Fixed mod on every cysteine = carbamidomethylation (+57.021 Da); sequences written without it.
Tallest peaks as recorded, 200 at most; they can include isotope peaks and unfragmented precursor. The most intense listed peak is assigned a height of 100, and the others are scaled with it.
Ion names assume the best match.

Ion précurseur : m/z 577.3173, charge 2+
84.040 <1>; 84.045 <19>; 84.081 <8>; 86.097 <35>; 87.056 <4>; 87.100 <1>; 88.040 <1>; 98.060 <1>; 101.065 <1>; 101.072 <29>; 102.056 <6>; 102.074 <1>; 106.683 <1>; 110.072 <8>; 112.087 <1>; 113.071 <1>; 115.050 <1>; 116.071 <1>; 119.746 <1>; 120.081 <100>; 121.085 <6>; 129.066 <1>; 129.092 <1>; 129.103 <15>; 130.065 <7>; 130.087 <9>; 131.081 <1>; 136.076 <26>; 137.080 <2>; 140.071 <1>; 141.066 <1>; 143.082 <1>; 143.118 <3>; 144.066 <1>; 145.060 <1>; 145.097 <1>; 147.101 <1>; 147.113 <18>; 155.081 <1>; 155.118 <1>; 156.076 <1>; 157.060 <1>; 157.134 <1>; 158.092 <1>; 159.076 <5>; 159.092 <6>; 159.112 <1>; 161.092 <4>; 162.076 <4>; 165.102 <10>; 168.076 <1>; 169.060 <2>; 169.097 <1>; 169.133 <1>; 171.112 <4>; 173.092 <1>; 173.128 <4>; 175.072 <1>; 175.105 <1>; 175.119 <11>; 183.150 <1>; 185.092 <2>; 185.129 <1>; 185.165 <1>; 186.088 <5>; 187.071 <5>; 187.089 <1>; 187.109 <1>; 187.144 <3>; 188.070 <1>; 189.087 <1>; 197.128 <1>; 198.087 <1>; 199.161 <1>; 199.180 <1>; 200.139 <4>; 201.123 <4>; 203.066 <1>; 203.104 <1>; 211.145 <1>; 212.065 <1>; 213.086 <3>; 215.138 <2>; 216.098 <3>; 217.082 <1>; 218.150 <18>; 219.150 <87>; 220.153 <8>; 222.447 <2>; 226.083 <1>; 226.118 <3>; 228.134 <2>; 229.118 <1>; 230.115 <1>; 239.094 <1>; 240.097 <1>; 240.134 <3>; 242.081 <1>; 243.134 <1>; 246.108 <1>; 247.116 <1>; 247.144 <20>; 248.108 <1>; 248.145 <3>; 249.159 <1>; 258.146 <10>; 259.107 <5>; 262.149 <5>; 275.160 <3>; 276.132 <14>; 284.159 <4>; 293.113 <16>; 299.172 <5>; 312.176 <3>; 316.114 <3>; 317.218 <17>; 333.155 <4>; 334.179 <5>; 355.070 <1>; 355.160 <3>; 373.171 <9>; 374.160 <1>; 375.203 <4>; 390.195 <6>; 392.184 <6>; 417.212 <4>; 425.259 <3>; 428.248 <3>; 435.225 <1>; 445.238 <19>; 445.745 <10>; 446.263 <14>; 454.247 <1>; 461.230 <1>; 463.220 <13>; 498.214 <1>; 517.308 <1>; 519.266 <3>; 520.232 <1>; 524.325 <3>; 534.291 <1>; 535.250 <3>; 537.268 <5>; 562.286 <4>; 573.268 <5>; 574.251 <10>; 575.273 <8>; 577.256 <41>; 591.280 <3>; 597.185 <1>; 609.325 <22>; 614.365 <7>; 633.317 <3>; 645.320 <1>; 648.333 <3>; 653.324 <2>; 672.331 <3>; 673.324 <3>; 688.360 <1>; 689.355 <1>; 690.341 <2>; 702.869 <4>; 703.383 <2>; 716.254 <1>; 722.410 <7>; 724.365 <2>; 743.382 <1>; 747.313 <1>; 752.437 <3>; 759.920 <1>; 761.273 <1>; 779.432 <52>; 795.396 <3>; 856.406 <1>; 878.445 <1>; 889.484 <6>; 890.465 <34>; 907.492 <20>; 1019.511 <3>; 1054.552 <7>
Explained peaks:
Imm-F: 120.081
a2+: 219.150
y7+: 779.432
Imm-L/I: 86.097
y8-NH3+: 890.465
Imm-Q: 101.072
Imm-Y: 136.076
y5+: 609.325
b2+: 247.144
y8+: 907.492
Imm-E-H2O: 84.045
y1+: 147.113
y2+: 218.150
y3+: 317.218
internal YE: 293.113
y1-H2O+: 129.103
y4+: 446.263
internal FQ: 276.132
internal GLYE: 463.220
y1-NH3+: 130.087
a2+ M+1: 220.153
Imm-K-NH3: 84.081
y6+: 722.410
y9+: 1054.552
Imm-F M+1: 121.085
y8-H2O+: 889.484
Imm-E: 102.056
internal YEV: 392.184
internal GLY: 334.179
internal QGL: 299.172
internal QG: 186.088
y2-NH3+: 201.123
internal FQG: 333.155
internal GL: 171.112
y2-H2O+: 200.139
b3+: 375.203
y4-H2O+: 428.248
internal GL-CO: 143.118
y9-NH3++: 519.266
Imm-Y M+1: 137.080
y8++: 454.247
internal QG-CO: 158.092
Imm-L/I M+1: 87.100
Imm-Q M+1: 102.074
internal EV: 229.118
Peptide candidates:
- VFQGLYEVAK [confident, 99%]
Modifications: none
Calculated monoisotopic mass: 1152.6179 Da
Precursor error: +1.9 ppm
Matched intensity: 64%
Cleavages seen: 9 of 9
Source protein: Importin N-terminal domain-containing protein (SMACR_04697, A0A8S8ZN91)
Position in protein: 424-433
Measured neutral mass: 1152.620 Da
Stretches of unproven order: none

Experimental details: The sample comes from Sordaria macrospora. The sample: material: mycelium; medium: Sordaria Westergaard's medium with 50 nM biotin and 40 mg/L arginine; time: 4 days growth; treatment: biotin boost 10 µM, 30 min; extract: biotin affinity purification (Strep-Tactin). Protein digestion was performed with trypsin. MS used: Q Exactive HF. The peak lists were processed by MaxQuant, which moves fragments of known charge to their 1+ m/z.